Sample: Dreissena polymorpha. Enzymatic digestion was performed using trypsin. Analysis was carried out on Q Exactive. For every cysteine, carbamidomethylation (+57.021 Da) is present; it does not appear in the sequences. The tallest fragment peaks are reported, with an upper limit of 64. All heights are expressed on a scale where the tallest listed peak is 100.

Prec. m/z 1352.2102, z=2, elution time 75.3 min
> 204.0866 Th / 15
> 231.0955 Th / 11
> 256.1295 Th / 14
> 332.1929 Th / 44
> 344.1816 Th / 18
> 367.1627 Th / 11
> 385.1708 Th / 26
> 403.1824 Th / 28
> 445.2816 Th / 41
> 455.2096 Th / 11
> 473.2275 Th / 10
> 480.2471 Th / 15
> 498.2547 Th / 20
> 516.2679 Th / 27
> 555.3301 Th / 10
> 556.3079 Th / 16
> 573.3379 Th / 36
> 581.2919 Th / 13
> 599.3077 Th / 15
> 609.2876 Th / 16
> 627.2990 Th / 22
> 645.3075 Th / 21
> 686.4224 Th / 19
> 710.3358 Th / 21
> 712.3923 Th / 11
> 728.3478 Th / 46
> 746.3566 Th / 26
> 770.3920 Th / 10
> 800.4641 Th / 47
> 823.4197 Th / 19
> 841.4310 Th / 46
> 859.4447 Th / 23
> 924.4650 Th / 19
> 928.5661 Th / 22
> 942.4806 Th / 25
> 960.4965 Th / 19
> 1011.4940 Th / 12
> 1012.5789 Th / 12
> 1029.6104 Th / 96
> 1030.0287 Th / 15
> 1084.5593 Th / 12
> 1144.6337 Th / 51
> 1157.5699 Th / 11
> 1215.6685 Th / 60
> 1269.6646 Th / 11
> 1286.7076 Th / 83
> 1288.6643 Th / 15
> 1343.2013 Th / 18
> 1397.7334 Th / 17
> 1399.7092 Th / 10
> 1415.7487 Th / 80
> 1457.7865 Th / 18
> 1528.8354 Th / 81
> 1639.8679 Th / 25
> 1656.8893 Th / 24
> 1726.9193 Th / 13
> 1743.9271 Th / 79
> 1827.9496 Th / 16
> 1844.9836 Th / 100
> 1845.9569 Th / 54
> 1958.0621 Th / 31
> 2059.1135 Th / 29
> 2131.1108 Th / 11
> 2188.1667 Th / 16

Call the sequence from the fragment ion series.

At charge 2+, a precursor m/z of 1352.2102 gives a neutral mass of 2702.406 Da.

The y series goes from the C-terminus, and its starting value is water plus a proton (19.018):
y(n) 332.1929: +313.1751 = a gap that this step does not resolve
y(n) 445.2816: +113.0887 = L/I
y(n) 573.3379: +128.0563 = Q
y(n) 686.4224: +113.0845 = L/I
y(n) 800.4641: +114.0417 = N
y(n) 928.5661: +128.1020 = K
y(n) 1029.6104: +101.0443 = T
y(n) 1144.6337: +115.0233 = D
y(n) 1215.6685: +71.0348 = A
y(n) 1286.7076: +71.0391 = A
y(n) 1415.7487: +129.0411 = E
y(n) 1528.8354: +113.0867 = L/I
y(n) 1656.8893: +128.0539 = Q
y(n) 1743.9271: +87.0378 = S
y(n) 1844.9836: +101.0565 = T
y(n) 1958.0621: +113.0785 = L/I
y(n) 2059.1135: +101.0514 = T
y(n) 2188.1667: +129.0532 = E
The whole peptide (MH+) lies 515.25 above the last y ion, matching a gap that this step does not resolve

b series | from N-terminus | start H+ (1.007):
b(n) 403.1824: +402.1751 = a gap that this step does not resolve
b(n) 516.2679: +113.0855 = L/I
b(n) 645.3075: +129.0396 = E
b(n) 746.3566: +101.0491 = T
b(n) 859.4447: +113.0881 = L/I
b(n) 960.4965: +101.0518 = T
b(n) 1288.6643: +328.1678 = a gap that this step does not resolve

What the steps support is {402.1751}LETLTSQLEAADTKNLQL{313.1751}; they leave the rest open. Mass does not tell L from I, so L stands for either.

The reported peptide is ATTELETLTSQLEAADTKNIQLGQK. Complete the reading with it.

ATTE weighs 402.175, for the gap of 402.1751.
GQK weighs 313.175, for the gap of 313.1751.
Calculated mass 2702.397 Da; observed 2702.406 Da.

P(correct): 99%
Peak identities: b3-18 (256.13); y3 (332.19); TEL internal (344.18); b4-18 (385.17); b4 (403.18); y4 (445.28); TELE internal (473.23); b5-18 (498.25); b5 (516.27); y5-17 (556.31); y5 (573.34); b6-18 (627.30); b6 (645.31); y6 (686.42); b7-18 (728.35); b7 (746.36); y7 (800.46); b8-18 (841.43); b8 (859.44); y8 (928.57); b9-18 (942.48); b9 (960.50); y9-17 (1012.58); y9 (1029.61); y10 (1144.63); b11-18 (1157.57); y11 (1215.67); y12-17 (1269.66); y12 (1286.71); b12 (1288.66); parent-18^2 (1343.20); y13-18 (1397.73); b13-18 (1399.71); y13 (1415.75); y14 (1528.84); y15-17 (1639.87); y15 (1656.89); y16-17 (1726.92); y16 (1743.93); y17-17 (1827.95); y17 (1844.98); y18 (1958.06); y19 (2059.11); b20 (2131.11); y20 (2188.17)